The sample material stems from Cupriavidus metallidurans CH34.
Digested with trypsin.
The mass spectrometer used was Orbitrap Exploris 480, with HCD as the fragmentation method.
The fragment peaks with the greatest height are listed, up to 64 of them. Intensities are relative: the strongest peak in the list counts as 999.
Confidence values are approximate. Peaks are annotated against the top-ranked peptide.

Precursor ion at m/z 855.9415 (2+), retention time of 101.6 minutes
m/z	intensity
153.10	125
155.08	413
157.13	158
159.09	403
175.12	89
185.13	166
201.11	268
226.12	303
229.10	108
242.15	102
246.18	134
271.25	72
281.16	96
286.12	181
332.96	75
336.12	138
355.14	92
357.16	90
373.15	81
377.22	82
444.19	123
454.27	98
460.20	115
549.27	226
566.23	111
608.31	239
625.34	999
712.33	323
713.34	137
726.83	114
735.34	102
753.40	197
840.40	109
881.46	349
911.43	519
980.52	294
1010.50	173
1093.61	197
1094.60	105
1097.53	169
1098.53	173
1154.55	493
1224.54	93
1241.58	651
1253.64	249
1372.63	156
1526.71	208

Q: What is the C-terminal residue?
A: R (arginine).

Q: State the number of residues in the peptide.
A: The peptide has 14 residues.

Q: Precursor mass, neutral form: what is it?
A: It is 1709.868 Da, since (m/z − 1.00728) × 2 gives that value.

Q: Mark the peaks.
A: 175.12: y1+; 625.34: y5+; 753.40: y6+; 881.46: y7+; 980.52: y8+; 1093.61: y9+; 1253.64: y10+; 608.31: y5-NH3+; 713.34: b6-H2O+; 460.20: LWC[Carbamidomethyl] internal; 159.09: immonium W

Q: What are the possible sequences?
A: SALWC[Carbamidomethyl]LVQQPPQQR [secure]

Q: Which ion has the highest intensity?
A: Peak m/z 625.34 -> y5+: the last 5 residues (PPQQR), charge 1+.